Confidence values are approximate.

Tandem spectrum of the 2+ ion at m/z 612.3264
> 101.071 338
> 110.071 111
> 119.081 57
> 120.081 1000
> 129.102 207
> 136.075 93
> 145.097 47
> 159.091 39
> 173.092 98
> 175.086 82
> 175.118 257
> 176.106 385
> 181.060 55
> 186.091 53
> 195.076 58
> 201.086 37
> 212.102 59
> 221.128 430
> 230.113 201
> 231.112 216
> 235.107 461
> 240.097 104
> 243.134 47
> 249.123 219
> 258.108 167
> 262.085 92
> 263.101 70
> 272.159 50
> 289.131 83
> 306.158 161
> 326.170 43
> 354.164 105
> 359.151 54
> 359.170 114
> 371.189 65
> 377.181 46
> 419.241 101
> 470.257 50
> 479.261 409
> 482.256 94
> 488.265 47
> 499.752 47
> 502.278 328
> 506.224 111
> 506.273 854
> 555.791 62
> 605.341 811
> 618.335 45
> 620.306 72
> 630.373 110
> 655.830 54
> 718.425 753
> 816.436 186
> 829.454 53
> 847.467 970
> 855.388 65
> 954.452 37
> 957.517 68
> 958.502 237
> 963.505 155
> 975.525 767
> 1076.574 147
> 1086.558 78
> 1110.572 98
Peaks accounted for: 175.118 = y1, 306.158 = y2, 419.241 = y3, 506.273 = y4, 605.341 = y5, 718.425 = y6, 847.467 = y7, 975.525 = y8, 488.265 = y8²⁺, 1076.574 = y9, 249.123 = b2, 377.181 = b3, 506.224 = b4, 289.131 = y2-NH3, 829.454 = y7-H2O, 957.517 = y8-H2O, 958.502 = y8-NH3, 479.261 = y8-H2O²⁺, 231.112 = b2-H2O, 359.170 = b3-H2O, 221.128 = a2, 212.102 = internal TQ-H2O, 230.113 = internal TQ, 240.097 = internal QE-H2O, 243.134 = internal EL, 258.108 = internal QE, 371.189 = internal QEL, 470.257 = internal QELV, 101.071 = imm. Q, 120.081 = imm. F
Suggested sequence: FTQELVSIMR
ID confidence: 99%
Mods: none; Molecular formula: C54H90N14O16S; Share of listed intensity explained: 71%; Bond coverage: 9 of 9; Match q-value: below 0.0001; Measured neutral mass: 1222.638 Da; Residues whose order the peaks leave open: none

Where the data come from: The sample was obtained from Actinia fragacea. Recorded for this sample: material: nematocysts; extract: SDT buffer protein extract, trypsin digest. Enzyme: trypsin. The instrument was Q Exactive HF.